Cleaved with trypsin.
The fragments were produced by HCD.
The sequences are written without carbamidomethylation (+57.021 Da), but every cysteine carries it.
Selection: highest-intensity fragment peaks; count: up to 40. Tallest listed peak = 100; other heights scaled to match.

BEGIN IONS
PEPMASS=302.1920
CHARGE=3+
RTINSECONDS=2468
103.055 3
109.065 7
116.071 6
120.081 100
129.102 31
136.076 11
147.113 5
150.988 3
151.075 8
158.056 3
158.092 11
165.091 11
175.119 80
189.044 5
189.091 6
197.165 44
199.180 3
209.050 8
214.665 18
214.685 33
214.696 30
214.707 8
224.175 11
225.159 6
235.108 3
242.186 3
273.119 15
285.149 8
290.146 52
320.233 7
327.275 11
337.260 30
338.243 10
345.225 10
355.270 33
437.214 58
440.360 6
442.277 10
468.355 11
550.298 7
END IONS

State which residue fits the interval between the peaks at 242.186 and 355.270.
Observed 113.084, residue mass 113.084, matched to leucine or isoleucine (L/I).

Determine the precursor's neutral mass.
903.554 Da; that is (m/z − 1.00728) times 3.

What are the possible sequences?
KLLLFDR [0.99]

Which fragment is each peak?
175.119,y1
290.146,y2
437.214,y3
550.298,y4
242.186,b2
355.270,b3
468.355,b4
158.092,y1-17
273.119,y2-17
224.175,b2-18
225.159,b2-17
337.260,b3-18
338.243,b3-17
327.275,a3
440.360,a4
120.081,imm. F

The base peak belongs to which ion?
The peak at m/z 120.081 comes from imm. F, that is, the immonium ion of phenylalanine.

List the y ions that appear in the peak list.
y1, y2, y3 and y4.